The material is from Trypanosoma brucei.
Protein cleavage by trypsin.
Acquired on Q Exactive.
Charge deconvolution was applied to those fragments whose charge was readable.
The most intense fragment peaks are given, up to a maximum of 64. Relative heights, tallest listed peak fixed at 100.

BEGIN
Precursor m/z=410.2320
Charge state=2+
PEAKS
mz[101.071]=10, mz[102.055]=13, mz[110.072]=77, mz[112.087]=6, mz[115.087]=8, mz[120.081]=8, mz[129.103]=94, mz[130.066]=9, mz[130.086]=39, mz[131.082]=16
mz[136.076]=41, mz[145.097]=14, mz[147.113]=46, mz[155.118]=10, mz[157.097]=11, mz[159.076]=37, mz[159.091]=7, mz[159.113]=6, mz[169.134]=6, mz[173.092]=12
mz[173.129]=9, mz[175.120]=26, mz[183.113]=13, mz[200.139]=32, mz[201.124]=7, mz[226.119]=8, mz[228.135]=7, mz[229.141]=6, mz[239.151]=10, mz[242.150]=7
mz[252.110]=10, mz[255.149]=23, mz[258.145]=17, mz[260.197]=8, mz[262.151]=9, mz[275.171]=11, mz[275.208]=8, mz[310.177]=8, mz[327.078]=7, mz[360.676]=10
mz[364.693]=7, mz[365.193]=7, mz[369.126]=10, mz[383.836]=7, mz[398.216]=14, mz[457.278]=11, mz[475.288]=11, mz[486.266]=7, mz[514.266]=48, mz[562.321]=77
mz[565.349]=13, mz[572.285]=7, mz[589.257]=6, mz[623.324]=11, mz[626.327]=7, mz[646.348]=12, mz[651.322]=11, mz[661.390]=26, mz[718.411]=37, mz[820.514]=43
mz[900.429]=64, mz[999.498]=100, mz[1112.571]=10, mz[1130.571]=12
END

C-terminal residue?
Lysine (K)

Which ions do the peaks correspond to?
101.071 Q immonium, 129.103 y1-H2O, 130.086 y1-NH3, 131.082 a2, 147.113 y1, 159.076 b2, 229.141 y4-H2O++, 258.145 b3, 275.171 y2, 457.278 y4-H2O, 475.288 y4, 562.321 y5, 661.390 y6, 718.411 y7

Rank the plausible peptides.
TGVSSLQK, 99%

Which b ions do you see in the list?
b2 and b3.

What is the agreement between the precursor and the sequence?
Calculated m/z 410.2322 implies an error of -0.4 ppm.

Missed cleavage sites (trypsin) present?
No missed sites.

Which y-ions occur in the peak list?
y1, y2, y4, y5, y6 and y7.